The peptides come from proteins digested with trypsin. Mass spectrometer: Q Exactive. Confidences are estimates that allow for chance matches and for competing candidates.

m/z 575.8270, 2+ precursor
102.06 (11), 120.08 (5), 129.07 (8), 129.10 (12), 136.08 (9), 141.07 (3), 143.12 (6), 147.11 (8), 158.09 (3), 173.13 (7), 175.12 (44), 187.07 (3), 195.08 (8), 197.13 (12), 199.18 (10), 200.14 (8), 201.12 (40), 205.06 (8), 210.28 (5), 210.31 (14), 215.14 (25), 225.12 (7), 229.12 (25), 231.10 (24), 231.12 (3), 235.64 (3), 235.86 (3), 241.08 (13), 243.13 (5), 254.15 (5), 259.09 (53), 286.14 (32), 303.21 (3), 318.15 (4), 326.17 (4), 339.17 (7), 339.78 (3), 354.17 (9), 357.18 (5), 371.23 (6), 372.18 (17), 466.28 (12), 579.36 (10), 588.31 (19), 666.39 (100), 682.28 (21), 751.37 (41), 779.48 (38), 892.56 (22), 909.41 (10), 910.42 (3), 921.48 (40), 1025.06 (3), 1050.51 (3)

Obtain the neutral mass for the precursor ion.
1149.639 Da, calculated as (m/z − 1.00728) × 2.

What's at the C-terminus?
Arginine (R).

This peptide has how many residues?
A total of 9 residues.

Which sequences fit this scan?
  EELISIYKR - very strong, 99%

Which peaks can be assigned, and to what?
666.39 y5; 259.09 b2; 175.12 y1; 201.12 IS internal; 779.48 y6; 215.14 EL-CO internal; 231.10 a2; 892.56 y7; 372.18 b3; 241.08 b2-H2O; 466.28 y3; 102.06 a1; 579.36 y4; 354.17 b3-H2O; 136.08 Imm-Y; 173.13 IS-CO internal; 225.12 EL-H2O internal; 243.13 EL internal; 303.21 y2; 158.09 y1-NH3

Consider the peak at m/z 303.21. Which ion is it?
The peak at m/z 303.21 comes from y2, that is, the last 2 residues (KR), charge 1+.

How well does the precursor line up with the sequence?
Theory gives m/z 575.8270; the error is then +0.1 ppm.

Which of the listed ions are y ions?
y1, y2, y3, y4, y5, y6 and y7.

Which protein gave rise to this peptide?
Phenylalanine--tRNA ligase beta subunit (pheT, P17922), residues 432 to 440.